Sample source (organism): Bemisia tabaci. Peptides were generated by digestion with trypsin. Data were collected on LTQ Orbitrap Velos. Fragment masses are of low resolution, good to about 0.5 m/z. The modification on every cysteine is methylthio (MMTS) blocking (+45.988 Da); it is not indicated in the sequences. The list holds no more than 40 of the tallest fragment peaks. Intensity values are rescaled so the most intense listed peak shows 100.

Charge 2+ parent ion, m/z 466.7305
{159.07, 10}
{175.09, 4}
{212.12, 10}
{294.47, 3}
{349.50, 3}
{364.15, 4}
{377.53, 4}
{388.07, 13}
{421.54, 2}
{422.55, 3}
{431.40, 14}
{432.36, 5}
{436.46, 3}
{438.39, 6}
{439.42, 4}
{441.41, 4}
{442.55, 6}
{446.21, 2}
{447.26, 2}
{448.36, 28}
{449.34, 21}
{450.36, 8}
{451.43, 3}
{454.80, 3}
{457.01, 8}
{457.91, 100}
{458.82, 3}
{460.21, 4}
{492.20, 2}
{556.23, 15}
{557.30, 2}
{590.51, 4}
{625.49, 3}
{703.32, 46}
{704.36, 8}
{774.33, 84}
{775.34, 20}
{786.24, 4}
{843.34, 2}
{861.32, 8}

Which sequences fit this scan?
ASAFDFFK
Certainty: high, 99%

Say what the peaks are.
159.07 is b2 | 212.12 is b3-H2O | 388.07 is y6^2 | 431.40 is y7^2 | 457.91 is precursor-H2O^2 | 492.20 is b5 | 556.23 is y4 | 557.30 is y4 isotope | 703.32 is y5 | 704.36 is y5 isotope | 774.33 is y6 | 775.34 is y6 isotope | 786.24 is b7 | 843.34 is y7-H2O | 861.32 is y7

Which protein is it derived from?
Eukaryotic translation initiation factor 2 subunit 1 (BEMITA_LOCUS4462, A0A9P0G4F5), residues 167 to 174.

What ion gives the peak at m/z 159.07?
m/z 159.07 is labelled b2, which refers to the first 2 residues (AS), charge 1+.

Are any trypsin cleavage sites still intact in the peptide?
No.